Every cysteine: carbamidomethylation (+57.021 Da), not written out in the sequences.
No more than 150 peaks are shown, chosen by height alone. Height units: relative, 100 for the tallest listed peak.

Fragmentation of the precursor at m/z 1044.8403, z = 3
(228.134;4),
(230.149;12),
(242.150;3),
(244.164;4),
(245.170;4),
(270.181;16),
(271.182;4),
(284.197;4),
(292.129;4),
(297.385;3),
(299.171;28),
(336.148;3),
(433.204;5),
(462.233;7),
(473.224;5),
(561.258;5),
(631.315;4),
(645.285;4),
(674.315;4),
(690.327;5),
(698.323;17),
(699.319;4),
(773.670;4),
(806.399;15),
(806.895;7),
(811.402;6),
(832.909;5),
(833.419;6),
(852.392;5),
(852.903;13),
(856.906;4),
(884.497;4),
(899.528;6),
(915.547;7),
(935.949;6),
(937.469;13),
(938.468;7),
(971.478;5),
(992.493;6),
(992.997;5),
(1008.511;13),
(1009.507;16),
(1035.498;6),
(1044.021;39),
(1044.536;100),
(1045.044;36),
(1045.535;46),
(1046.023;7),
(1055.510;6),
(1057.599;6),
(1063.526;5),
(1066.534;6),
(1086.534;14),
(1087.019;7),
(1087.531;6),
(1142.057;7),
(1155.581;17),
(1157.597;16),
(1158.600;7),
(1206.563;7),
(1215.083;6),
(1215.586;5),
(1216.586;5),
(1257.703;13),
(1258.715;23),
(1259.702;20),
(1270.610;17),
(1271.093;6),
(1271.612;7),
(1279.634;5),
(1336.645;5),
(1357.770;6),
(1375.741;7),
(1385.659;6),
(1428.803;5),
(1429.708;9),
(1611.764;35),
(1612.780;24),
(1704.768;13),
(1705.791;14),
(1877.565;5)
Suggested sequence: GIQYLQEQGMLGTTPEDIAQFLHQEER selected as M+1
Estimated probability: 0.90
Modified residues: none | Calculated monoisotopic mass: 3130.5030 Da | Bonds covered: 13 of 26 | Source protein: Brefeldin A-inhibited guanine nucleotide-exchange protein 1 (ARFGEF1, Q9Y6D6) | Taxon: Homo sapiens | Observed mass: 3131.499 Da (M+1 peak)
Peak annotations: 433.204 -> y(3), 561.258 -> y(4), 698.323 -> y(5), 811.402 -> y(6), 1086.534 -> y(8), 1385.659 -> y(11), 1611.764 -> y(13), 806.399 -> y(13)++, 856.906 -> y(14)++, 935.949 -> y(16)++, 992.493 -> y(17)++, 1215.083 -> y(21)++, 299.171 -> b(3), 462.233 -> b(4), 1142.057 -> y(20)-NH3++, 1206.563 -> y(21)-NH3++, 1270.610 -> y(22)-NH3++, 806.895 -> y(13)++ 13C, 992.997 -> y(17)++ 13C, 1087.531 -> y(8) 13C, 1215.586 -> y(21)++ 13C, 1612.780 -> y(13) 13C

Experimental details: The sample comes from Homo sapiens. Recorded for this sample: run type: fraction series; strain: Hep3B; material: cells; health: hepatocellular carcinoma; method: Q Exactive, data-dependent LC-MS/MS; fraction: fraction 11. Ions fragmented via HCD.